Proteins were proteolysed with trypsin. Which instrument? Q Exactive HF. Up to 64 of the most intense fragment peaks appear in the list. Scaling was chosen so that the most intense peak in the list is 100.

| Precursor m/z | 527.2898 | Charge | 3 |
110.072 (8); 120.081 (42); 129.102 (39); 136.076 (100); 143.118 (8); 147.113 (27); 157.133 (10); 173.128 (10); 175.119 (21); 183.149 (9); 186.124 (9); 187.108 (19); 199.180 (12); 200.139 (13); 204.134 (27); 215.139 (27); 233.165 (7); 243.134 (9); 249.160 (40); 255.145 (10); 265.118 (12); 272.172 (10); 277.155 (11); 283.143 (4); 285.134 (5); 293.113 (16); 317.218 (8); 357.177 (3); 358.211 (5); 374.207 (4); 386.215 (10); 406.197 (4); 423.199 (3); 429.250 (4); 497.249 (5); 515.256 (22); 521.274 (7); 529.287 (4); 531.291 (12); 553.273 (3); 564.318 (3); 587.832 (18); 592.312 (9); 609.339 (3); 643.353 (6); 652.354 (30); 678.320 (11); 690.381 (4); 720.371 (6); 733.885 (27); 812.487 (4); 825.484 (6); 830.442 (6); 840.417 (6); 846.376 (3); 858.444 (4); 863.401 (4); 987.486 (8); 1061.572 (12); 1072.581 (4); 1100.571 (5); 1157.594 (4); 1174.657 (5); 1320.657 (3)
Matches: {"IYEISQRPEFLGK": "almost certain, 99%"}
Molecular formula: C73H114N18O21
Precursor error: +4.4 ppm
Bond coverage: 8 of 12
Neutral mass: 1578.848 Da
Residues the ladder does not order: S5-R7, P8-F10
What each peak is:
- y1+, 147.11
- y2+, 204.13
- y3+, 317.22
- y6+, 690.38
- y9+, 1061.57
- y9++, 531.29
- y10+, 1174.66
- y10++, 587.83
- y11++, 652.35
- y12++, 733.89
- b2+, 277.16
- b3+, 406.20
- y1-H2O+, 129.10
- y2-H2O+, 186.12
- y2-NH3+, 187.11
- y11-H2O++, 643.35
- a2+, 249.16
- int EI-CO, 215.14
- int EI, 243.13
- int YE-CO, 265.12
- int YE, 293.11
- Imm-F, 120.08
- Imm-Y, 136.08